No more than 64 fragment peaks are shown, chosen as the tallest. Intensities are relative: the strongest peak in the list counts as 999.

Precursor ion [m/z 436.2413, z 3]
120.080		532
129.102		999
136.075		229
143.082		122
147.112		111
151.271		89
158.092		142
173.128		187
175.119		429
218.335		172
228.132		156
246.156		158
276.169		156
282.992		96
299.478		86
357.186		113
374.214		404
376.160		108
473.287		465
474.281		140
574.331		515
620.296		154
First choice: FKAASDITVQAR, probability 0.99
Matched intensity: 60% | Bonds covered: 7 of 11 | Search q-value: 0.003 | From protein: Alpha-1,2-mannosidase family protein, putative (AFUA_1G10790, Q4WT26) | Measured neutral mass: 1305.702 Da | Order not shown by the fragments: F1-K2, A3-D6
Fragment ions: 175.119 [y(1)+ +R] | 246.156 [y(2)+ +A] | 374.214 [y(3)+ +Q] | 473.287 [y(4)+ +V] | 574.331 [y(5)+ +T] | 276.169 [b(2)+ +FK] | 620.296 [b(6)+] | 158.092 [y(1)-NH3+] | 357.186 [y(3)-NH3+] | 143.082 [int AA] | 228.132 [int VQ] | 120.080 [F immonium]

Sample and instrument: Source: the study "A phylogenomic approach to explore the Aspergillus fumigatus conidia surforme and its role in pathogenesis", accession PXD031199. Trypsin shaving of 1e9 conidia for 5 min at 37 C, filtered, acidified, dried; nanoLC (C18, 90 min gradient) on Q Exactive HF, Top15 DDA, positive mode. Sample conditions: material: conidial surface peptides (trypsin shaving); medium: potato dextrose agar. The proteins were cleaved with trypsin. Measurements were performed with Q Exactive HF as the instrument.